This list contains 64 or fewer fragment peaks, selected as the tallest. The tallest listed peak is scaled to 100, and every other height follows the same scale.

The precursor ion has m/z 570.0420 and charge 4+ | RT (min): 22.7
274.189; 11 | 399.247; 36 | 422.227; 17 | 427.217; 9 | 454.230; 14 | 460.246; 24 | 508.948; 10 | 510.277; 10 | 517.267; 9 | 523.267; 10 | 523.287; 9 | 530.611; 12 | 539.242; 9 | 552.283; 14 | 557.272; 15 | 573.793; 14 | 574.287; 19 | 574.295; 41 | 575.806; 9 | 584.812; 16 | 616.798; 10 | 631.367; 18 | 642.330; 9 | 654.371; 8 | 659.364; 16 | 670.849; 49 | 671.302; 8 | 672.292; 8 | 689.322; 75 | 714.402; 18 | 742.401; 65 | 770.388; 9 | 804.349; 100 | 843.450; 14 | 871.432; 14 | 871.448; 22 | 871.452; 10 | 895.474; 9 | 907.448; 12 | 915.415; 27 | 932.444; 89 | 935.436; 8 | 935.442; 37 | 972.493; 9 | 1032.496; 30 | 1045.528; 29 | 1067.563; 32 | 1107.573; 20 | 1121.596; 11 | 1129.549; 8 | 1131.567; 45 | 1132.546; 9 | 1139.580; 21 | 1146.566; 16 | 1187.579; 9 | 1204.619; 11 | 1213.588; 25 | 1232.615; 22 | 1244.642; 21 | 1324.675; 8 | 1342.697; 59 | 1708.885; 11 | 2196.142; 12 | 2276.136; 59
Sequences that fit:
1. RGGKPYM(+15.99)EPVTLKDDNGEVR (confidence 0.99)
Elemental formula: C96H157N29O33S
Calculated monoisotopic mass: 2276.1219 Da
Error: +7.4 ppm
Backbone bonds with an ion: 11 of 19
From protein: 4-hydroxyphenylpyruvate dioxygenase (hppD, A0A3M7THX7)
Protein positions: 115-134
Protein's organism: Chryseobacterium nematophagum
Residues whose order the peaks leave open: R1-K4, P5-Y6, M7-E8, N16-E18, V19-R20
Interpreted peaks: 274.189 is y2, 399.247 is b4, 427.217 is int(EPVT), 523.267 is y9^2+, 557.272 is y5-NH3, 573.793 is y10^2+, 574.295 is y5, 631.367 is a6, 659.364 is b6, 672.292 is y6-NH3, 689.322 is y6, 742.401 is b7-CH4SO, 804.349 is y7, 871.448 is b8-CH4SO, 907.448 is a8, 915.415 is y8-NH3, 932.444 is y8, 935.442 is b8, 1032.496 is b9, 1045.528 is y9, 1067.563 is b10-CH4SO, 1129.549 is y10-NH3, 1131.567 is b10, 1146.566 is y10, 1204.619 is a11, 1232.615 is b11, 1324.675 is y12-H2O, 1342.697 is y12

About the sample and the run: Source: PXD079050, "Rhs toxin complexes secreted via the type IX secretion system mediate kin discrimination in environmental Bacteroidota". The material is from Chryseobacterium nematophagum. Conditions of this sample: material: culture supernatant (secreted proteins); time: overnight culture; extract: TCA precipitation. Proteins were digested with trypsin. Run on timsTOF HT.